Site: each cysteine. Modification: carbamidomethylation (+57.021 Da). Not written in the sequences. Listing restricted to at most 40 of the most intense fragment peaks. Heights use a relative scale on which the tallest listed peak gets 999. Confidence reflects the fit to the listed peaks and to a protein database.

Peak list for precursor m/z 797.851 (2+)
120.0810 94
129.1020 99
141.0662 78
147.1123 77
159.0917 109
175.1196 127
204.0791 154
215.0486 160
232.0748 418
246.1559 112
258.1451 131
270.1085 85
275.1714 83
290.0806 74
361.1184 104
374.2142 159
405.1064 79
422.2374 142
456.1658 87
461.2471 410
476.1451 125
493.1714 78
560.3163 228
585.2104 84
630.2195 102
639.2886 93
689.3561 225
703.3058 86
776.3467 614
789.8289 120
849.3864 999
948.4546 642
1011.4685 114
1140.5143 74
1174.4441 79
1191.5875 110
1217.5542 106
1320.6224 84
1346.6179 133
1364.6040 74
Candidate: ACEDK[Carbamyl]VCEVSGAAR (90%)
Mods: carbamylation on K5
Theoretical neutral mass: 1593.6875 Da
Explained intensity: 58%
Bonds covered: 11 of 13
Source protein: Vitellogenin (NEMVEDRAFT_v1g205229, A7S177)
Residues: 1398-1411
Species: Nematostella vectensis
Precursor neutral mass: 1593.687 Da
Order taken from the database: A1-C2, G11-A12
Matched peaks:
m/z 175.1196: y1
m/z 204.0791: a2
m/z 232.0748: b2
m/z 246.1559: y2
m/z 290.0806: int CE
m/z 361.1184: b3
m/z 374.2142: y4
m/z 405.1064: int CED
m/z 461.2471: y5
m/z 476.1451: b4
m/z 560.3163: y6
m/z 630.2195: b5-NH3
m/z 689.3561: y7
m/z 849.3864: y8
m/z 948.4546: y9
m/z 1217.5542: y11-NH3

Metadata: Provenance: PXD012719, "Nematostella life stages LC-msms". The sample material stems from Nematostella vectensis. Protein digestion was performed with trypsin. Measured on Q Exactive (HCD).